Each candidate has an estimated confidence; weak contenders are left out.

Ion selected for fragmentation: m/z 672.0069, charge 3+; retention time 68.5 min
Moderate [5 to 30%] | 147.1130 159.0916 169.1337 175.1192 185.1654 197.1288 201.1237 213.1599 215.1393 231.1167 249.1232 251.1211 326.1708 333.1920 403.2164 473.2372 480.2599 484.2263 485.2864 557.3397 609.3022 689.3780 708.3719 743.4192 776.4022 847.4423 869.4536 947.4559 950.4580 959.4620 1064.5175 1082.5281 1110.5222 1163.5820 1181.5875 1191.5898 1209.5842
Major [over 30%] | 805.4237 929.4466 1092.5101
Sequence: EFTSRPATGYVPVEFWK
Est. probability: 99%
Calculated mass: 2012.9996 Da
Mass error: -0.4 ppm
Matched intensity: 71%
From protein: Protein CBFA2T2 (Cbfa2t2, O70374)
Species: Mus musculus
Neutral mass: 2012.999 Da
Fragment annotation:
- y1, 147.11
- imm W, 159.09
- internal-VP-CO, 169.13
- internal-VP, 197.13
- a2, 249.12
- internal-PVE, 326.17
- y2, 333.19
- y6²⁺, 403.22
- internal-PVEF, 473.24
- y3, 480.26
- y4, 609.30
- y5, 708.37
- y6, 805.42
- y15²⁺, 869.45
- b9-H2O, 929.45
- b9, 947.46
- a10, 1082.53
- b10-H2O, 1092.51
- b10, 1110.52
- a11, 1181.59
- b11-H2O, 1191.59
- b11, 1209.58

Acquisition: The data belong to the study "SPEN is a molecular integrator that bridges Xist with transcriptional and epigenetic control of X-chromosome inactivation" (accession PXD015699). Sample from Mus musculus. Cleavage enzyme: trypsin. The fragmentation method was HCD, and the measurements were made on Q Exactive HF-X.